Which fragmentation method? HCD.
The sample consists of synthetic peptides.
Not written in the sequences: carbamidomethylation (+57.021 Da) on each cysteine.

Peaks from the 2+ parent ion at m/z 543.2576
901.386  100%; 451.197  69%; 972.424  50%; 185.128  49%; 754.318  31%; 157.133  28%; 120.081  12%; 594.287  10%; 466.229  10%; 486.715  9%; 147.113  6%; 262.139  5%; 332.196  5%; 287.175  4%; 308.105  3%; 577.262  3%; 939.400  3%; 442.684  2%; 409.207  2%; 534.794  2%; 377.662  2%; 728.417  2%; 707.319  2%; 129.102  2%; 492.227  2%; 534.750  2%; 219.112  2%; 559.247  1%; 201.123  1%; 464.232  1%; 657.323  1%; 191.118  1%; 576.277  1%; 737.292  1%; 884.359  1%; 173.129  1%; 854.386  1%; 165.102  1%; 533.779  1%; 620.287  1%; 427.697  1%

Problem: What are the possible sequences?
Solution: IAFCQGFDK
Conf.: 0.99

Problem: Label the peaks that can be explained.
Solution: 120.081 = immonium F; 129.102 = y1-18; 147.113 = y1; 157.133 = a2; 185.128 = b2; 191.118 = int(AF-28); 219.112 = int(AF); 262.139 = y2; 308.105 = int(FC); 332.196 = b3; 377.662 = y6^2+; 409.207 = y3; 442.684 = y7-17^2+; 451.197 = y7^2+; 464.232 = a4; 466.229 = y4; 486.715 = y8^2+; 492.227 = b4; 576.277 = y5-18; 577.262 = y5-17; 594.287 = y5; 620.287 = b5; 737.292 = y6-17; 754.318 = y6; 884.359 = y7-17; 901.386 = y7; 939.400 = b8; 972.424 = y8

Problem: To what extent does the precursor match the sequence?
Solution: The deviation from the calculated m/z of 543.2579 is -0.5 ppm.

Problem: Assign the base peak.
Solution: Ion y7 is the peak at m/z 901.386: the last 7 residues (FCQGFDK), charge 1+.